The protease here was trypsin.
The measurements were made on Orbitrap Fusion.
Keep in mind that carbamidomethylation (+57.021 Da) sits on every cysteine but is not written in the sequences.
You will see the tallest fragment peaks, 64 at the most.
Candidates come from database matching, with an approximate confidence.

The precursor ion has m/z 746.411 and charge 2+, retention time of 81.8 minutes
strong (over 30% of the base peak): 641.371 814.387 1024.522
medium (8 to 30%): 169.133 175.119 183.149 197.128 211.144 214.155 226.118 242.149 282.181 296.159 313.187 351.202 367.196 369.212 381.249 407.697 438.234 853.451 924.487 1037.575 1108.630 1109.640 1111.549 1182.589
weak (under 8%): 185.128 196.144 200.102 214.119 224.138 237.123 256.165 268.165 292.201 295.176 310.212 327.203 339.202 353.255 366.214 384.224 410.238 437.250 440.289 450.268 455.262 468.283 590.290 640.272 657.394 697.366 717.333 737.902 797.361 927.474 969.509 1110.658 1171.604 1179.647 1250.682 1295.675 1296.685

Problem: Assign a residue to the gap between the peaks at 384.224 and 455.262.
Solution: Difference 71.038, in line with alanine (A) (residue mass 71.037).

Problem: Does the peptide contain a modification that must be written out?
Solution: Nope.

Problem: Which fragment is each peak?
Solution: 175.119 is y1 | 641.371 is y7 | 853.451 is y9 | 924.487 is y10 | 1037.575 is y11 | 1179.647 is y13 | 1250.682 is y14 | 242.149 is b2 | 313.187 is b3 | 384.224 is b4 | 455.262 is b5 | 224.138 is b2-H2O | 295.176 is b3-H2O | 296.159 is b3-NH3 | 366.214 is b4-H2O | 367.196 is b4-NH3 | 437.250 is b5-H2O | 438.234 is b5-NH3 | 214.155 is a2 | 737.902 is precursor-NH3^2+ | 185.128 is int(LA) | 200.102 is int(GAA) | 214.119 is int(AAA) | 226.118 is int(PGA) | 256.165 is int(LAA) | 282.181 is int(LAP) | 327.203 is int(LAAA)

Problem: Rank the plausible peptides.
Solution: QLAAALAPDPGAAGLR (90%)